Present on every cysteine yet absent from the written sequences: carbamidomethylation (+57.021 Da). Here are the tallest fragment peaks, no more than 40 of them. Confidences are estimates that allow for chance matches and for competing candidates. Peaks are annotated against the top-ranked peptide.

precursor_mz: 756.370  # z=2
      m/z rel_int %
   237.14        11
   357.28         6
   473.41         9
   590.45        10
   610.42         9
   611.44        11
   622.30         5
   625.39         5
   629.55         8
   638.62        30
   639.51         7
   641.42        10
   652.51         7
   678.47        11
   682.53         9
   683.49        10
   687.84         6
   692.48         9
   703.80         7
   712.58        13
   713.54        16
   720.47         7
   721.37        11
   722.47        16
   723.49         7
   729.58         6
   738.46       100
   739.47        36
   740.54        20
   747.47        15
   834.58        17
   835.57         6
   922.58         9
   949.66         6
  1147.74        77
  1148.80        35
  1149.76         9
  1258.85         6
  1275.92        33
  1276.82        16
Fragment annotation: y11 at 1147.74, y11+i at 1148.80, y12 at 1275.92, y12^2 at 638.62, y8 at 834.58, y12+i at 1276.82, prec-H2O^2 at 747.47, b6 at 678.47, b2 at 237.14, b13^2 at 683.49, y6 at 590.45, b8 at 922.58, y12-H2O^2 at 629.55, y8+i at 835.57, y9 at 949.66, y12-NH3 at 1258.85, y4-NH3 at 357.28, y13^2 at 687.84
Leading candidate: HVKPTN(+0.98)EDSEGGIK - 98%
Molecular formula: C63H102N18O25
Monoisotopic mass: 1510.7264 Da
Matched intensity: 49%
Bonds covered: 7 of 13
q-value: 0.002
Neutral mass: 1510.725 Da
Order not fixed by the main ion series: P4-T5, E7-D8, S9-I13

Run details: Species in the dataset: Mycoplasmoides genitalium G37 and Mycoplasma mycoides subsp. capri str. GM12. Experimental condition: strain: JCVI-Syn3A; material: membrane-enriched cell fraction; genotype: synthetic minimal genome; medium: SP4 medium with 3 mg/mL maltose; time: stationary phase; extract: trypsin/Lys-C digest, C18 cleanup. Peptides were produced with trypsin as the protease. Instrument: LTQ Orbitrap Velos Pro. The fragment scans are low resolution (about ±0.5 m/z).